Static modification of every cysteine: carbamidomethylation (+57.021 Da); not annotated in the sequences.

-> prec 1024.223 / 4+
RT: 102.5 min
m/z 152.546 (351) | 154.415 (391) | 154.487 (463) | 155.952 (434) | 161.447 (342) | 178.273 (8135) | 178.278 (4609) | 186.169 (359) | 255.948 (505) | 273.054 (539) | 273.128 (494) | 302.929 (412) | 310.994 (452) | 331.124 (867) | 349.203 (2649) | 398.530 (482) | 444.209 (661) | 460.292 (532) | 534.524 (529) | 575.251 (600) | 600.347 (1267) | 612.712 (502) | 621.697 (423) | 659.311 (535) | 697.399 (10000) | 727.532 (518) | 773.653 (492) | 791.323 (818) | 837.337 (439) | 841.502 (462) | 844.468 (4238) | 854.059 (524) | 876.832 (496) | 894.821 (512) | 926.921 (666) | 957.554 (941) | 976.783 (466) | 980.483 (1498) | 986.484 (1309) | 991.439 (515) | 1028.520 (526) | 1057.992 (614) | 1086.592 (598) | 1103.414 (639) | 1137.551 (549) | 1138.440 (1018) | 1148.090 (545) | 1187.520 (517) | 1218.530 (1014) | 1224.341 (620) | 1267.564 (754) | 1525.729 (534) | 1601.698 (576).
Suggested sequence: SENLMDTTMDPPSSMNDALREVVEDETELFPPNLTR 0.90
PTMs: none
Bonds covered: 11 of 35
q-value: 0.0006
From protein: DNA replication licensing factor MCM7 (MCM7, P38132)
Location: 163-198
Observed mass: 4092.863 Da
Residues the ladder does not order: S1-N3, D6-T7, T8-D10, P11-V23, E24-T27, P32-R36
Ion assignments:
mz,ion
331.124,b3
349.203,y6^2
444.209,b4
575.251,b5
600.347,y5
697.399,y6
791.323,b7
844.468,y7
957.554,y8
1086.592,y9
1138.440,b10
1267.564,b23^2

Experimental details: Source organism: Saccharomyces cerevisiae. Crosslinking mass spectrometry was used to check the 3D organisation of the phosphorylated MCM2-7 double hexamer bound to Sld3-Sld7, especially the flexible Sld3/7 regions, in support of cryo-EM models. A single BS3-crosslinked preparation was digested and fractionated by size exclusion chromatography, and each fraction was analysed by LC-MS/MS, with some fractions injected twice. BS3-crosslinked complex, glycerol gradient purified, acetone precipitated, reduced, alkylated, LysC/trypsin digested, C18 StageTip desalted, Superdex 30 SEC fractionated; nanoLC-MS/MS on Orbitrap Fusion Lumos. The sample: run type: fraction series; material: purified MCM2-7 double hexamer-Sld3/Sld7 protein complex; treatment: BS3 crosslinking; dose: 5 mM BS3; extract: tryptic peptides, size exclusion enriched crosslinked peptides; fraction: SEC fraction 8. Proteolytic enzyme: trypsin. Analysis was carried out on Orbitrap Fusion Lumos.